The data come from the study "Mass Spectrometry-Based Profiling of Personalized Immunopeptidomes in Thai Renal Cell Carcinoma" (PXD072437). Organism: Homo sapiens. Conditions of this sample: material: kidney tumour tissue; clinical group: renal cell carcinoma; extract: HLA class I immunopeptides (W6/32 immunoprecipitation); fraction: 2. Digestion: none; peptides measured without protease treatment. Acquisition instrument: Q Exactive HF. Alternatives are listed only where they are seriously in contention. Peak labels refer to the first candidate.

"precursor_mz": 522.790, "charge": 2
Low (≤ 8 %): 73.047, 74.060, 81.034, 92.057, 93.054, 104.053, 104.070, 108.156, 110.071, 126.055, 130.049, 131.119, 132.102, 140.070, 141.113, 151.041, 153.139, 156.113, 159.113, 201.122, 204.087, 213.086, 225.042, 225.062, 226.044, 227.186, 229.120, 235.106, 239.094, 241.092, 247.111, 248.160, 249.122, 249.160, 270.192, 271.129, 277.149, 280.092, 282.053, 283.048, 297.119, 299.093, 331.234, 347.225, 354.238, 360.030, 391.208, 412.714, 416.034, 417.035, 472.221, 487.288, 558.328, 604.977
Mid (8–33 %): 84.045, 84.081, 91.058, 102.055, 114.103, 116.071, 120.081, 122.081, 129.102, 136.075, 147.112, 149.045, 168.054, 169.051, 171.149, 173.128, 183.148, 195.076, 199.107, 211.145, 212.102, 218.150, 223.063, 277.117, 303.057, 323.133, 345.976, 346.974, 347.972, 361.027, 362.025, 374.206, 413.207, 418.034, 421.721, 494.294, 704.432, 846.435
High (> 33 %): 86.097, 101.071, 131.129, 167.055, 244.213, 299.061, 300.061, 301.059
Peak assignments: 147.112: y1; 218.150: y2; 331.234: y3; 494.294: y4; 704.432: y6; 213.086: b2; 129.102: y1-H2O; 201.122: y2-NH3; 195.076: b2-H2O; 323.133: b3-H2O; 84.045: a1; 74.060: immonium T; 84.081: immonium K-NH3; 86.097: immonium L/I; 101.071: immonium Q; 136.075: immonium Y
Possible peptides:
  [-17.0265]-QTQPIYLAK: 0.99
Chemical formula: C49H77N11O14; Intensity explained: 21%; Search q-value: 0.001; Protein match: Ras GTPase-activating-like protein IQGAP3 (IQGAP3, Q86VI3); Residues: 964-972; Residues whose order the peaks leave open: Q1-T2, P4-I5